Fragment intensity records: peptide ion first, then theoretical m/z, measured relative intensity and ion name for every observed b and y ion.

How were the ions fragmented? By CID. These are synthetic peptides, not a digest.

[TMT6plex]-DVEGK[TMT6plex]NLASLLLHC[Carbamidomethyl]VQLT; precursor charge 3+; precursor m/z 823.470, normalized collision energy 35
551.3188:6.2 b6^2 / 573.3082:6.2 b3 / 607.8609:18.7 b7^2 / 643.3795:18.7 b8^2 / 686.8954:25.0 b9^2 / 743.4375:43.7 b10^2 / 757.3661:18.7 y6 / 799.9796:87.5 b11^2 / 856.5215:100.0 b12^2 / 870.4502:6.2 y7 /
925.0510:56.3 b13^2 / 1005.0663:18.7 b14^2 / 1054.6006:37.5 b15^2 / 1062.6061:6.2 y17^2 / 1118.6299:25.0 b16^2

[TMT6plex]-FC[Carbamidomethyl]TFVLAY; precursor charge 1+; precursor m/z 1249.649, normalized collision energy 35
537.2693:3.0 b2 / 638.3170:6.0 b3 / 713.3868:2.0 y6 / 785.3854:22.0 b4 / 884.4538:50.0 b5 / 997.5378:58.0 b6 / 1068.5750:100.0 b7

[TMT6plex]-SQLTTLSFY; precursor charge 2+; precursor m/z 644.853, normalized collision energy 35
329.1496:55.6 y2 / 416.1816:44.4 y3 / 445.2608:5.6 b2 / 529.2657:11.1 y4 / 558.3448:11.1 b3 / 630.3134:22.2 y5 / 659.3926:16.7 b4 / 760.4402:16.7 b5 / 873.5243:100.0 b6 / 960.5563:66.7 b7 /
1107.6248:11.1 b8

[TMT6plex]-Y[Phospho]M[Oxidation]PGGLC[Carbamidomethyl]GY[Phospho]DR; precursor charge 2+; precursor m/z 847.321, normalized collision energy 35
290.1459:5.0 y2 / 375.6175:2.0 y5^2 / 432.1595:2.0 y6^2 / 460.6702:11.0 y7^2 / 473.1999:60.0 b1 / 489.1810:1.0 y8^2 / 533.1755:8.0 y3 / 590.1970:34.0 y4 / 620.2353:77.0 b2 / 717.2880:16.0 b3 /
750.2277:52.0 y5 / 774.3095:40.0 b4 / 831.3309:37.0 b5 / 863.3117:21.0 y6 / 920.3332:38.0 y7 / 944.4150:47.0 b6 / 977.3547:20.0 y8 / 1074.4075:100.0 y9 / 1104.4457:16.0 b7 / 1161.4672:4.0 b8 /
1221.4429:9.0 y10 / 1404.4968:6.0 b9 / 1519.5237:26.0 b10

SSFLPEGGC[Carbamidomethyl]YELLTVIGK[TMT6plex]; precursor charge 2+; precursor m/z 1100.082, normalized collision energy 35
376.2757:17.0 y1 / 433.2972:13.0 y2 / 435.2238:1.0 b4 / 546.3813:18.0 y3 / 632.8893:3.0 y9^2 / 645.4497:15.0 y4 / 661.3192:2.0 b6 / 712.9047:4.0 y10^2 / 718.3406:8.0 b7 / 741.4154:6.0 y11^2 /
746.4974:24.0 y5 / 775.3621:6.0 b8 / 834.4474:5.0 y13^2 / 859.5814:16.0 y6 / 882.9738:100.0 y14^2 / 935.3928:22.0 b9 / 939.5159:15.0 y15^2 / 972.6655:21.0 y7 / 1013.0500:16.0 y16^2 / 1056.5660:21.0 y17^2 /
1101.7081:1.0 y8 / 1227.4987:9.0 b11 / 1264.7714:9.0 y9 / 1340.5828:9.0 b12 / 1424.8020:6.0 y10 / 1453.6667:10.0 b13 / 1481.8235:8.0 y11 / 1538.8450:10.0 y12 / 1554.7145:4.0 b14 / 1653.7828:5.0 b15 /
1667.8876:2.0 y13 / 1764.9403:20.0 y14 / 1766.8669:9.0 b16 / 1823.8884:4.0 b17

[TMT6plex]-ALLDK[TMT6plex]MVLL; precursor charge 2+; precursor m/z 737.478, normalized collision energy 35
301.2073:6.0 b1 / 414.2914:7.0 b2 / 500.3338:11.0 b5^2 / 527.3754:6.0 b3 / 565.8540:45.0 b6^2 / 615.3882:100.0 b7^2 / 642.4024:40.0 b4 / 671.9302:91.0 b8^2 / 832.5527:31.0 y5 / 947.5797:8.0 y6 /
1060.6638:8.0 y7 / 1173.7478:7.0 y8 / 1229.7692:1.0 b7

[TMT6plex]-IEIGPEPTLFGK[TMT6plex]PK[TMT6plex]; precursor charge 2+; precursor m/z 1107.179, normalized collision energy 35
343.2543:13.0 b1 / 376.2757:6.0 y1 / 472.2969:81.0 b2 / 473.3285:76.0 y2 / 585.3809:51.0 b3 / 642.4024:41.0 b4 / 673.4340:22.0 y8^2 / 737.9553:2.0 y9^2 / 739.4551:6.0 b5 / 786.4817:19.0 y10^2 /
814.9924:28.0 y11^2 / 830.5864:9.0 y3 / 868.4977:74.0 b6 / 871.5345:61.0 y12^2 / 887.6078:56.0 y4 / 919.5450:3.0 b13^2 / 936.0558:27.0 y13^2 / 965.5505:2.0 b7 / 1034.6763:39.0 y5 / 1066.5981:11.0 b8 /
1147.7604:14.0 y6 / 1179.6823:17.0 b9 / 1248.8080:3.0 y7 / 1326.7506:26.0 b10 / 1345.8608:100.0 y8 / 1383.7721:6.0 b11 / 1474.9033:5.0 y9 / 1571.9562:42.0 y10 / 1628.9775:70.0 y11 / 1741.0300:35.0 b12 /
1742.0616:43.0 y12 / 1838.0828:1.0 b13 / 1871.1042:11.0 y13

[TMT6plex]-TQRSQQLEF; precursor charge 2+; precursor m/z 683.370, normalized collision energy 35
331.2179:3.0 b1 / 351.7084:2.0 b4^2 / 415.7377:7.0 b5^2 / 454.2352:1.0 y7^2 / 459.2765:4.0 b2 / 479.7670:36.0 b6^2 / 518.2645:3.0 y8^2 / 536.2715:40.0 y4 / 600.8303:100.0 b8^2 / 615.3776:5.0 b3 /
702.4096:2.0 b4 / 830.4682:6.0 b5 / 907.4632:2.0 y7 / 958.5267:7.0 b6 / 1035.5217:4.0 y8 / 1071.6108:6.0 b7 / 1200.6534:2.0 b8

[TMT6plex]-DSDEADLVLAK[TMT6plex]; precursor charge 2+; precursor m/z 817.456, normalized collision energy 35
345.1971:17.0 b1 / 376.2757:38.0 y1 / 432.2292:5.0 b2 / 447.3128:43.0 y2 / 547.2561:83.0 b3 / 560.3969:54.0 y3 / 645.3611:2.0 y10^2 / 659.4653:24.0 y4 / 676.2987:24.0 b4 / 747.3358:19.0 b5 /
772.5494:100.0 y5 / 862.3628:100.0 b6 / 887.5764:14.0 y6 / 958.6135:19.0 y7 / 975.4468:34.0 b7 / 1074.5153:46.0 b8 / 1087.6560:49.0 y8 / 1187.5994:29.0 b9 / 1202.6830:5.0 y9 / 1258.6365:30.0 b10 /
1289.7150:14.0 y10

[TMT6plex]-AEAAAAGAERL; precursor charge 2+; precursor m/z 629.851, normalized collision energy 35
273.1557:13.0 y5^2 / 288.2030:24.0 y2 / 301.2073:27.0 b1 / 344.1928:7.0 y7^2 / 379.7114:2.0 y8^2 / 415.2299:1.0 y9^2 / 417.2456:2.0 y3 / 430.2499:2.0 b2 / 488.2827:2.0 y4 / 501.2870:62.0 b3 /
545.3042:21.0 y5 / 564.3040:100.0 b10^2 / 572.3242:46.0 b4 / 643.3613:41.0 b5 / 687.3784:21.0 y7 / 714.3984:40.0 b6 / 758.4155:59.0 y8 / 771.4199:28.0 b7 / 829.4526:3.0 y9 / 842.4570:22.0 b8 /
958.4952:44.0 y10 / 971.4995:45.0 b9

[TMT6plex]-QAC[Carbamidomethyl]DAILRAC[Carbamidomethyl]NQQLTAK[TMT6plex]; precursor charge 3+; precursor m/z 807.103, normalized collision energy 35
331.2259:1.0 y4^2 / 358.2288:12.0 b1 / 376.2757:13.0 y1 / 429.2659:5.0 b2 / 447.3128:10.0 y2 / 548.3605:21.0 y3 / 579.3185:8.0 b8^2 / 589.2966:3.0 b3 / 614.8371:2.0 b9^2 / 661.4446:15.0 y4 /
694.8524:3.0 b10^2 / 704.3235:56.0 b4 / 709.8904:5.0 y10^2 / 751.8739:7.0 b11^2 / 766.4324:8.0 y11^2 / 775.3606:17.0 b5 / 789.5032:9.0 y5 / 815.9032:3.0 b12^2 / 822.9745:3.0 y12^2 / 858.4930:100.0 y13^2 /
879.9325:19.0 b13^2 / 888.4446:13.0 b6 / 916.0065:3.0 y14^2 / 917.5618:4.0 y6 / 936.4745:12.0 b14^2 / 986.9984:13.0 b15^2 / 996.0219:15.0 y15^2 / 1001.5287:9.0 b7 / 1022.5169:11.0 b16^2 / 1031.6046:49.0 y7 /
1157.6299:1.0 b8 / 1191.6354:2.0 y8 / 1262.6725:5.0 y9

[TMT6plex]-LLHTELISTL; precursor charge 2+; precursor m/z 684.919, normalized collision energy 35
233.1496:1.0 y2 / 320.1816:2.0 y3 / 412.2474:25.0 b5^2 / 433.2657:1.0 y4 / 456.3383:2.0 b2 / 468.7894:100.0 b6^2 / 525.3315:82.0 b7^2 / 546.3497:2.0 y5 / 568.8475:32.0 b8^2 / 593.3973:5.0 b3 /
619.3713:7.0 b9^2 / 694.4449:2.0 b4 / 823.4875:7.0 b5 / 936.5716:12.0 b6 / 1049.6556:16.0 b7 / 1136.6876:2.0 b8

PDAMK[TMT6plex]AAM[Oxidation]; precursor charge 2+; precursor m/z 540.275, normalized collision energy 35
166.0532:19.0 y1 / 213.0870:17.0 b2 / 237.0903:12.0 y2 / 284.1241:13.0 b3 / 308.1275:8.0 y3 / 386.7149:40.0 b5^2 / 398.7166:4.0 y5^2 / 415.1646:10.0 b4 / 422.2334:26.0 b6^2 / 434.2351:15.0 y6^2 /
457.7520:100.0 b7^2 / 491.7486:13.0 y7^2 / 665.3854:23.0 y4 / 772.4225:29.0 b5 / 796.4258:11.0 y5 / 843.4596:26.0 b6 / 867.4630:9.0 y6 / 914.4967:40.0 b7 / 982.4899:4.0 y7

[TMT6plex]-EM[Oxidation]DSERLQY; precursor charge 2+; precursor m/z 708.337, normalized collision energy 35
359.2128:9.1 b1 / 497.2291:18.2 b6^2 / 579.3250:18.2 y4 / 617.8004:63.6 b8^2 / 621.2751:63.6 b3 / 795.3995:100.0 y6 / 837.3498:18.2 b5